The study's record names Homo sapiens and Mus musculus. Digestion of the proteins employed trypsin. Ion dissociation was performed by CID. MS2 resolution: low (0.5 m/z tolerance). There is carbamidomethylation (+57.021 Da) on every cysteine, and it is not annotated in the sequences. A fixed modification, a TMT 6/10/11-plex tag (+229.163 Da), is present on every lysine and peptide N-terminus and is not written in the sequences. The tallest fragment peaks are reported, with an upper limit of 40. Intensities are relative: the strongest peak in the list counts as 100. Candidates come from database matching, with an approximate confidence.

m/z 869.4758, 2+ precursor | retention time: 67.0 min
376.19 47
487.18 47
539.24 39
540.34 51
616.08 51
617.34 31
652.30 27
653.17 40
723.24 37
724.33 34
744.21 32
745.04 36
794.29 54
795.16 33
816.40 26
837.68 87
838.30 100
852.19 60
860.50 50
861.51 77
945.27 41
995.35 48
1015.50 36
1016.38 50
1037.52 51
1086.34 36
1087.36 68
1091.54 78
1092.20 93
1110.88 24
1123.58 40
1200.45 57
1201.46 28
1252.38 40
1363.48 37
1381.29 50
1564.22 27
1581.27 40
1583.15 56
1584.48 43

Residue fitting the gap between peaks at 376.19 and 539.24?
That is a gap of 163.05, so it matches tyrosine (Y) (residue mass 163.06).

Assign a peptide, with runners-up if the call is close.
QEEQAEAALYK [almost certain, 99%]

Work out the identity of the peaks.
376.19 is y1; 487.18 is b2; 539.24 is y2; 616.08 is b3; 652.30 is y3; 723.24 is y4; 744.21 is b4; 794.29 is y5; 795.16 is y5 isotope; 860.50 is prec-H2O++; 1015.50 is b7; 1086.34 is b8